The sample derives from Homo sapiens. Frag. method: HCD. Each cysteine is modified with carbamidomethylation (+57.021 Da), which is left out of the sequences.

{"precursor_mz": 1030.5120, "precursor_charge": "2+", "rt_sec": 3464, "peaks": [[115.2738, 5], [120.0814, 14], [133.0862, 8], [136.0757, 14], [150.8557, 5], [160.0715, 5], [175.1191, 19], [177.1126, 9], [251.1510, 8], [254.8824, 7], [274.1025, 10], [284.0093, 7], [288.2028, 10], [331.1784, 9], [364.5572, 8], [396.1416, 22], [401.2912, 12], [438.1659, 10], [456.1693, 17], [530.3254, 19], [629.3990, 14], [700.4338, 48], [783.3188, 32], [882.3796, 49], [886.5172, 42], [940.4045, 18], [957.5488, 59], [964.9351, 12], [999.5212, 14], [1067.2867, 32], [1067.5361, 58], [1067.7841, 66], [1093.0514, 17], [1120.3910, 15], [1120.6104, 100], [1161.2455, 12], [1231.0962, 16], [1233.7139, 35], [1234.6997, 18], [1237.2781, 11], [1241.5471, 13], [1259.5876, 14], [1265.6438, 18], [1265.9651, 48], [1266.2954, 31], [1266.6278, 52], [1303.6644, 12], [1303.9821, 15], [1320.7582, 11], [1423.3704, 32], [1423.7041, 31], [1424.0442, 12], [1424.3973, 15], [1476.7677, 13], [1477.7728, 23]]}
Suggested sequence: ASDYFDQLYAWAVELIR
Match probability: 99%
Lower-ranked matches: none close
Modifications: none | Chemical formula: C97H138N22O28 | Matched intensity: 37% | From protein: Glutamine--tRNA ligase (QARS1, P47897) | Protein's organism: Homo sapiens | Measured neutral mass: 2059.009 Da
Annotated peaks: y9+ (1120.6104), y8+ (957.5488), y6+ (700.4338), y7+ (886.5172), y10+ (1233.7139), y12+ 13C (1477.7728), y4+ (530.3254), y1+ (175.1191), b8+ (940.4045), y5+ (629.3990), imm Y (136.0757), imm F (120.0814), y12+ (1476.7677), y3+ (401.2912), b3+ (274.1025), y2+ (288.2028)